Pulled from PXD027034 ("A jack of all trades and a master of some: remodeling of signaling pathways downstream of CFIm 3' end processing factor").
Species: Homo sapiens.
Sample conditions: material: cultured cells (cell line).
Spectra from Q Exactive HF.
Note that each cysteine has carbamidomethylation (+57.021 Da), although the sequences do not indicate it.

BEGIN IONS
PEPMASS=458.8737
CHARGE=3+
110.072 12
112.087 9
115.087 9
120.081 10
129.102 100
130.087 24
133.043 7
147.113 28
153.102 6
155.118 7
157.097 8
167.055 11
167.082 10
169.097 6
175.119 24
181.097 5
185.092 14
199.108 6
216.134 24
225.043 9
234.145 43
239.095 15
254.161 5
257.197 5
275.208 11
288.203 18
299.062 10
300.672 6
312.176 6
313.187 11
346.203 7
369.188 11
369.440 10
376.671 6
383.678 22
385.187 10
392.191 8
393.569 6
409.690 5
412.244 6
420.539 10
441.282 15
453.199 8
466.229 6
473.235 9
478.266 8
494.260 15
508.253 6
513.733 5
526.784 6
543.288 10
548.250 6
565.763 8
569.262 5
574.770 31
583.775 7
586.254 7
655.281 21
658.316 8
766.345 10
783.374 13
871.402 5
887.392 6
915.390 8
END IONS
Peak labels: no assignments
Candidates, best first: unassigned